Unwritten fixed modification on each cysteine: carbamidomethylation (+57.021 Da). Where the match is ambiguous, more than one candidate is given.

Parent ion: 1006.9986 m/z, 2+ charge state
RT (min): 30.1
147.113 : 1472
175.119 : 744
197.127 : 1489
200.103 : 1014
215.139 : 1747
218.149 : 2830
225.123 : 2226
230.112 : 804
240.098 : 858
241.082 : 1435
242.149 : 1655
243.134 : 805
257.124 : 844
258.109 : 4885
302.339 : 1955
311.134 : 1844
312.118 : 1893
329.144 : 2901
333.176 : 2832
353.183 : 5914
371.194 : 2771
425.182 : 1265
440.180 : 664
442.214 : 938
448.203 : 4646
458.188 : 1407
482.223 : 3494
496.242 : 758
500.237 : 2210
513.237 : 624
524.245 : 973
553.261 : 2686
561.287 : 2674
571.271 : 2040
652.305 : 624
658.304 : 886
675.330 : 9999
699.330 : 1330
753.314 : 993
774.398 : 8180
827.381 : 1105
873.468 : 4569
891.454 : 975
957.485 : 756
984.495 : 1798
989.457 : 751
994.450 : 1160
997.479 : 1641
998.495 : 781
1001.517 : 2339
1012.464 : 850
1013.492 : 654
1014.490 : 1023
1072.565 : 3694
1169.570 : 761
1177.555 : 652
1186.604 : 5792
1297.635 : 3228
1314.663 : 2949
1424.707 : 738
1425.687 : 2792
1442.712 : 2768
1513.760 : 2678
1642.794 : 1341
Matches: {"ELQEAQQNAQVVNLDDAK": "99%"}
Chemical formula: C83H137N25O33
Intensity explained: 85%
Cleavages seen: 16 of 17
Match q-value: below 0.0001
Peaks accounted for:
- 147.113: y1
- 200.103: internal AQ
- 215.139: a2
- 218.149: y2
- 225.123: b2-H2O
- 230.112: internal QE-CO
- 240.098: internal QE-H2O
- 242.149: internal LQ
- 243.134: b2
- 257.124: internal QQ
- 258.109: internal QE
- 311.134: internal QEA-H2O
- 329.144: internal QEA
- 333.176: y3
- 353.183: b3-H2O
- 371.194: b3
- 448.203: y4
- 458.188: internal NLDD
- 482.223: b4-H2O
- 500.237: b4
- 553.261: b5-H2O
- 561.287: y5
- 571.271: b5
- 658.304: y6-NH3
- 675.330: y6
- 699.330: b6
- 774.398: y7
- 827.381: b7
- 873.468: y8
- 984.495: y9-NH3
- 994.450: b9-H2O
- 998.495: parent-NH3^2+
- 1001.517: y9
- 1012.464: b9
- 1072.565: y10
- 1169.570: y11-NH3
- 1186.604: y11
- 1297.635: y12-NH3
- 1314.663: y12
- 1424.707: y13-H2O
- 1425.687: y13-NH3
- 1442.712: y13
- 1513.760: y14
- 1642.794: y15

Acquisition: Sample organism: Giardia duodenalis assemblage B. Conditions of this sample: strain: WBC6; material: trophozoites; genotype: wild type (untransfected); medium: modified TYI-S-33. The protease used was trypsin. Instrument and fragmentation method: Q Exactive HF, HCD.